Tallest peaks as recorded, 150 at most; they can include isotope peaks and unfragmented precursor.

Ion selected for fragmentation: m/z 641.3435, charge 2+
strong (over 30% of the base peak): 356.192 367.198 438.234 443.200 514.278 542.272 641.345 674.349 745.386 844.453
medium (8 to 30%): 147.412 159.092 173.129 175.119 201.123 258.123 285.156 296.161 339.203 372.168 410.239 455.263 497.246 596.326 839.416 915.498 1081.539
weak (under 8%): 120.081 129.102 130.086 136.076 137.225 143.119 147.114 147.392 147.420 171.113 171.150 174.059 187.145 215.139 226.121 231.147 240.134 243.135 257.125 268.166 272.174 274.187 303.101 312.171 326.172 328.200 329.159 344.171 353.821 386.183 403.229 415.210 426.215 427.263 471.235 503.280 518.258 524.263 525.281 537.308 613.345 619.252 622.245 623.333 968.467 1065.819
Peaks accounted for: 175.119: y1 +R; 274.187: y2 +V; 403.229: y3 +E; 518.258: y4 +D; 674.349: y6 +GV; 745.386: y7 +A; 844.453: y8 +V; 915.498: y9 +A; 296.161: b3 +[Gln->pyro-Glu]-QAL; 367.198: b4 +A; 438.234: b5 +A; 537.308: b6 +V; 329.159: y6-NH3++; 268.166: a3; 339.203: a4; 410.239: a5; 641.345: precursor++; 143.119: internal AV-CO; 171.113: internal AV
What it could be:
1. [Gln->pyro-Glu]-QALAAVAGVDEVR 0.99
Mods: cyclisation to pyroglutamate on the N-terminus
Precursor error: -0.0 ppm
Bonds covered: 9 of 12
Protein: EF-hand calcium-binding domain-containing protein 14 isoform X1 (LOC113503985, A0A7E5WMM7)
Protein's organism: Trichoplusia ni
Neutral mass: 1280.672 Da
Stretches of unproven order: Q1-L3, G8-V9

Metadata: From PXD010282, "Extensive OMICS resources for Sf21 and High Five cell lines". Species in the dataset: Spodoptera frugiperda and Trichoplusia ni. Recorded for this sample: strain: High Five; material: cells; extract: tryptic peptides, high pH reversed-phase prefractionated; method: MaxQuant Andromeda peak list, HCD FTMS. Enzymatic digestion was performed using trypsin. Fragments with a clear isotope pattern were recalculated as singly charged ions.